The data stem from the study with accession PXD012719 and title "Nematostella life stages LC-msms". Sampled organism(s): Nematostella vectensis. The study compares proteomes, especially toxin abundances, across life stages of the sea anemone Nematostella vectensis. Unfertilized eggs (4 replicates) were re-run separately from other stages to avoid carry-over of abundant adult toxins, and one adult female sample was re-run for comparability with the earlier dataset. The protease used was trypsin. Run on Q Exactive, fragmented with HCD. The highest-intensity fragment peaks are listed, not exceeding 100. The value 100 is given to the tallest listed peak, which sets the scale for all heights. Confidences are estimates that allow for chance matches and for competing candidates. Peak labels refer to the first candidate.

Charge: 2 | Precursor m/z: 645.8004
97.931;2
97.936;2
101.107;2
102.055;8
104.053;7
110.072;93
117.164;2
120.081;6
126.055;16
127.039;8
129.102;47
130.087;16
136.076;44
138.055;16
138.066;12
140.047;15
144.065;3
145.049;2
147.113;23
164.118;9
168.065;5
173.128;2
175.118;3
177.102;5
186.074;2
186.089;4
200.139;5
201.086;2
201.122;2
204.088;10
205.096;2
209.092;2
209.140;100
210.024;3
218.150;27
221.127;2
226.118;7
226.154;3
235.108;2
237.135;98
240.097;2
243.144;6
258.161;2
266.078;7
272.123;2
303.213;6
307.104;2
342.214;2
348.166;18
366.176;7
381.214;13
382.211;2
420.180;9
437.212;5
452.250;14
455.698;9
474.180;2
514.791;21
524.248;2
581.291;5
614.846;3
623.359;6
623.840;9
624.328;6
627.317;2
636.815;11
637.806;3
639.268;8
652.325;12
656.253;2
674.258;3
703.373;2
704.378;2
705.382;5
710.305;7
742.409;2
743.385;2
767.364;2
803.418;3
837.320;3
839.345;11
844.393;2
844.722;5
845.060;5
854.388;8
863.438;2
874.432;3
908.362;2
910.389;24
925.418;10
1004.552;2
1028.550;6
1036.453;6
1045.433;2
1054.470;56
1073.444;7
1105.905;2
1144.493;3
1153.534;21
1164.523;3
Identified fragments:
101.11 → imm. K
102.06 → imm. E
110.07 → imm. H
129.10 → y_1-H2O+
130.09 → y_1-NH3+
136.08 → imm. Y
147.11 → y_1+
200.14 → y_2-H2O+
201.09 → int EA
201.12 → y_2-NH3+
209.14 → a_2+
218.15 → y_2+
235.11 → int AY
237.14 → b_2+
272.12 → int AEA
348.17 → b_3-H2O+
366.18 → b_3+
381.21 → y_3+
420.18 → b_8++
437.21 → b_4+
452.25 → y_4+
455.70 → b_9++
524.25 → b_5+
581.29 → y_5+
639.27 → b_6+
652.33 → y_6+
710.31 → b_7+
767.36 → y_7+
839.35 → b_8+
854.39 → y_8+
910.39 → b_9+
925.42 → y_9+
1036.45 → y_10-H2O+
1054.47 → y_10+
1073.44 → b_10+
1144.49 → b_11+
1153.53 → y_11+
Match: HVEASDAEAYAK, probability 99%
PTMs: none | Theoretical neutral mass: 1289.5888 Da | Taxon: Nematostella vectensis | Neutral mass: 1289.586 Da | Stretches of unproven order: none